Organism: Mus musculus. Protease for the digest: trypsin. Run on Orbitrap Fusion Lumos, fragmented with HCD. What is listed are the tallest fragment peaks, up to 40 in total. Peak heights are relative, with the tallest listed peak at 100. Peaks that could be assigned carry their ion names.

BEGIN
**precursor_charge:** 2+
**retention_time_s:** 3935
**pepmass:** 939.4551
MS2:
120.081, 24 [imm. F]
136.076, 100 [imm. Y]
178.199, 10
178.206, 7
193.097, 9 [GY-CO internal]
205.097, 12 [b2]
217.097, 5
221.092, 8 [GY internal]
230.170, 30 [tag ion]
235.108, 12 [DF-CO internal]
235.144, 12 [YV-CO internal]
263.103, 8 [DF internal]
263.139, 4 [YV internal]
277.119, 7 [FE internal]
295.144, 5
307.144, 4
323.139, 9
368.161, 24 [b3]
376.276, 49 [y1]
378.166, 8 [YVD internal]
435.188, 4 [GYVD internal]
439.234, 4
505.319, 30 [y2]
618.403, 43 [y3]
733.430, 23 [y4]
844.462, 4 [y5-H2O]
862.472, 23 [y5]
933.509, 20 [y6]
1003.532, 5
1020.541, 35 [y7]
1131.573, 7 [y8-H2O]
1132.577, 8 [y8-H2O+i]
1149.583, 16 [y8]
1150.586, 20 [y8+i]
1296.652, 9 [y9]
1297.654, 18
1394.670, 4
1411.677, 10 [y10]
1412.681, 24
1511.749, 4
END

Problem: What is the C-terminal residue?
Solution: K (lysine).

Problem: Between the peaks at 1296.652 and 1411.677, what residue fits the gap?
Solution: Gap of 115.025 observed, consistent with residue mass 115.027 for aspartate (D).

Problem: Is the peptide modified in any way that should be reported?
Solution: Yes, a TMT 6/10/11-plex tag on K14.

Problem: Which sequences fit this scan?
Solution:
1) FGYVDFESAEDLEK[TMT6plex], confident

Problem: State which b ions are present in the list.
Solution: b2 and b3.

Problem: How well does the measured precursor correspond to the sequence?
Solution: The computed m/z is 939.4540; the error is therefore +1.2 ppm.

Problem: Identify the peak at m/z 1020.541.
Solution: The ion y7 gives the peak at m/z 1020.541; it corresponds to the last 7 residues (SAEDLEK), charge 1+.

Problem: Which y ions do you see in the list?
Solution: y1, y2, y3, y4, y5, y6, y7, y8, y9 and y10.